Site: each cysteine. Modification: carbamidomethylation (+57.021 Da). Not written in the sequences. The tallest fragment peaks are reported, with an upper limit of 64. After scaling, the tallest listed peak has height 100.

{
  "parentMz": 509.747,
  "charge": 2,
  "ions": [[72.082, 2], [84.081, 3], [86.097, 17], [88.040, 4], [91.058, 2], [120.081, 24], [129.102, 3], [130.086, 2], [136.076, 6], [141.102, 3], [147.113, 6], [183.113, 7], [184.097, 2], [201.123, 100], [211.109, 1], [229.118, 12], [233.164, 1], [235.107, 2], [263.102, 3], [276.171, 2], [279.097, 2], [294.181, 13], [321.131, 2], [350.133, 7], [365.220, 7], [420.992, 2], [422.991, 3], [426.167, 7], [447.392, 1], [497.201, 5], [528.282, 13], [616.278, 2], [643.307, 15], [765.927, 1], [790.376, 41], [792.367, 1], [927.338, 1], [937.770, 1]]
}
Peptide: DLFDYAFK (99%)
Modified residues: none
Chemical formula: C50H67N9O14
Source protein: Peptidase M1 membrane alanine aminopeptidase domain-containing protein (SAMN05444388_101130, A0A1M5FVS1)
Observed mass: 1017.479 Da
Order not fixed by the main ion series: D1-L2
Matched peaks: Imm-K-NH3 (84.081) | Imm-L/I (86.097) | a1 (88.040) | Imm-F (120.081) | y1-H2O (129.102) | y1-NH3 (130.086) | Imm-Y (136.076) | y1 (147.113) | a2 (201.123) | b2-H2O (211.109) | b2 (229.118) | int. YA (235.107) | int. FD (263.102) | y2-H2O (276.171) | int. DY (279.097) | y2 (294.181) | int. DYA (350.133) | y3 (365.220) | int. FDY (426.167) | int. FDYA (497.201) | y4 (528.282) | y5 (643.307) | y6 (790.376)

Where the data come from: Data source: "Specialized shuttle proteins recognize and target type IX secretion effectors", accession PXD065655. Species: Flavobacterium johnsoniae. Recorded for this sample: strain: CJ1827 (streptomycin-resistant derivative of ATCC 17061); material: cell lysate; medium: Casitone Yeast Extract (CYE); extract: anti-GFP co-immunoprecipitation after DSSO cross-linking. Digestion was done with trypsin. Acquired on Q Exactive Plus. Processing: isotope clusters collapsed and converted to charge 1; other peaks left as measured.